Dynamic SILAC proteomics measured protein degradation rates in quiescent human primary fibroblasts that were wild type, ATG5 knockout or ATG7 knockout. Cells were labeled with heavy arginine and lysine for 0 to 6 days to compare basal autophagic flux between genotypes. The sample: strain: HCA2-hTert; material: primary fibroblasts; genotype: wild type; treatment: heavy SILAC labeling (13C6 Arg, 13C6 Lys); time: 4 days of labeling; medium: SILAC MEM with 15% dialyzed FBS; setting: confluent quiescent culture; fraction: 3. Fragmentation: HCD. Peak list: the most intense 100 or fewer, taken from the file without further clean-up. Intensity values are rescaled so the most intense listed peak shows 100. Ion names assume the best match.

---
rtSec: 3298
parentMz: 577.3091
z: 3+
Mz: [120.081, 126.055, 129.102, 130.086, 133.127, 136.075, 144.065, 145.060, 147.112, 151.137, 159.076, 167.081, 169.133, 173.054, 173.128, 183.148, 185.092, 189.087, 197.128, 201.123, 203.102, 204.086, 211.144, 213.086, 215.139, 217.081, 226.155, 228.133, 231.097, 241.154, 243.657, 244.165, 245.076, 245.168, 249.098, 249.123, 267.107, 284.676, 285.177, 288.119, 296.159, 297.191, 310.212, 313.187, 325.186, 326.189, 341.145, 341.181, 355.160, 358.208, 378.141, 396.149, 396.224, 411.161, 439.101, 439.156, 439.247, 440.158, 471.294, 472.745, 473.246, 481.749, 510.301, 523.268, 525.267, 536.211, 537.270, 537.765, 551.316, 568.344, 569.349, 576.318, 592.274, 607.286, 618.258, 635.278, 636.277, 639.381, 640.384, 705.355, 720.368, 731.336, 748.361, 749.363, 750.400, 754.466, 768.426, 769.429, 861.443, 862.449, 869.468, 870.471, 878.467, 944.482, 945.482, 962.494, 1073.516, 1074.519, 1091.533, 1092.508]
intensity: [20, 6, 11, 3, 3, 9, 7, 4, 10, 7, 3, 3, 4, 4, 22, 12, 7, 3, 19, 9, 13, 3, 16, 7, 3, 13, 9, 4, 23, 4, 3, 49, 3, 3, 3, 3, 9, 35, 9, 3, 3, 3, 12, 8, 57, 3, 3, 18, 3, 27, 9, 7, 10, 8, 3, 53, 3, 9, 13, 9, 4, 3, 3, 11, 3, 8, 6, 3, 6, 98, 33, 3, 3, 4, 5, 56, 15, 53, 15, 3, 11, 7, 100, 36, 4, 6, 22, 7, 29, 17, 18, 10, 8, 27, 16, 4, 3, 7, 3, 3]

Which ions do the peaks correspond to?
y1 +K (147.112), y2 +P (244.165), y3 +N (358.208), y4 +L (471.294), y5 +P (568.344), y5²⁺ (284.676), y6 +A (639.381), y7 +E (768.426), y8 +T (869.468), b1 +(carb)-E (173.054), b3 +EH (439.156), b4 +P (536.211), b5 +V (635.278), b6 +L (748.361), b7 +L (861.443), b8 +T (962.494), b8²⁺ (481.749), b9 +E (1091.533), y1-H2O (129.102), y1-NH3 (130.086), y2-H2O (226.155), y3-NH3 (341.181), y5-NH3 (551.316), b8-H2O (944.482), b8-H2O²⁺ (472.745), b9-H2O (1073.516), b9-H2O²⁺ (537.270), a1 (145.060), a3 (411.161), a5 (607.286), a6 (720.368), int(PV-CO) (169.133), int(PL-CO) (183.148), int(PV) (197.128), int(TE-CO) (203.102), int(PL) (211.144), int(TE-H2O) (213.086), int(LT) (215.139), int(LN) (228.133), int(TE) (231.097), int(EH-H2O) (249.098), int(EH) (267.107), int(PVL) (310.212), int(PLN) (325.186), int(APLN) (396.224), y2 isotope (245.168), y5²⁺ isotope (285.177), int(PLN) isotope (326.189), b3 isotope (440.158), b8-H2O²⁺ isotope (473.246), y5 isotope (569.349), b5 isotope (636.277), y6 isotope (640.384), b6 isotope (749.363), y7 isotope (769.429), b7 isotope (862.449), y8 isotope (870.471), b8-H2O isotope (945.482)

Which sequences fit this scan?
(carb)-EEHPVLLTEAPLNPK (prob. 99%)

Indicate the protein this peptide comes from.
Actin, cytoplasmic 2 (ACTG1, P63261), residues 99 to 113 (shared; other genes: 1).

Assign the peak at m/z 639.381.
Assignment for m/z 639.381: y6, i.e. the last 6 residues (APLNPK), charge 1+.

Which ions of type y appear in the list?
y1, y2, y3, y4, y5, y6, y7 and y8.

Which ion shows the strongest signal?
m/z 748.361 is assigned as b6, that is, the first 6 residues (EEHPVL), charge 1+.